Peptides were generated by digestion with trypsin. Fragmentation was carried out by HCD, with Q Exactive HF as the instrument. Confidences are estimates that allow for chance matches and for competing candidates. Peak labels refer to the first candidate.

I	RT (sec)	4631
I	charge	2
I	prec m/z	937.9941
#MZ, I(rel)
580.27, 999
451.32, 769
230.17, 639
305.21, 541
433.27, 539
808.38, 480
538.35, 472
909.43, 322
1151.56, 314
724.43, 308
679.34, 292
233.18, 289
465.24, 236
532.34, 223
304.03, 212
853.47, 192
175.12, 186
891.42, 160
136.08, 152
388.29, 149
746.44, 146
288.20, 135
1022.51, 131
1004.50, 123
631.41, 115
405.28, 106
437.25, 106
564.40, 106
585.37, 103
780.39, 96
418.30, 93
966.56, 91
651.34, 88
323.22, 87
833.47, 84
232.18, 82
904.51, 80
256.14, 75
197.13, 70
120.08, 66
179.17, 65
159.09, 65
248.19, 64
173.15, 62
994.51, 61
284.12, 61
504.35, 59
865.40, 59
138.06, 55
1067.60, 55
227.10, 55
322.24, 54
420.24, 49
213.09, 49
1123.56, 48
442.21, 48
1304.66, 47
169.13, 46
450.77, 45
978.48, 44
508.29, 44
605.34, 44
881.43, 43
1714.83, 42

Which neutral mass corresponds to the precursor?
By the relation M = (m/z − 1.00728) × 2, M is 1873.974 Da.

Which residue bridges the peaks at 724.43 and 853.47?
Delta = 129.04; match: glutamate (E) (residue mass 129.04).

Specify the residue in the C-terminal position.
That is lysine (K).

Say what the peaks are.
mz,ion
451.32,y1+
538.35,y2+
724.43,y3+
853.47,y4+
966.56,y5+
1067.60,y6+
465.24,b1+
580.27,b2+
679.34,b3+
808.38,b4+
909.43,b5+
1022.51,b6+
1151.56,b7+
891.42,b5-H2O+
1004.50,b6-H2O+
437.25,a1+
651.34,a3+
780.39,a4+
881.43,a5+
994.51,a6+
1123.56,a7+
159.09,imm W
305.21,cleaved tag

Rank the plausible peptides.
(tmtpro)-C(cam)DVETLEWSK(tmtpro) - 99%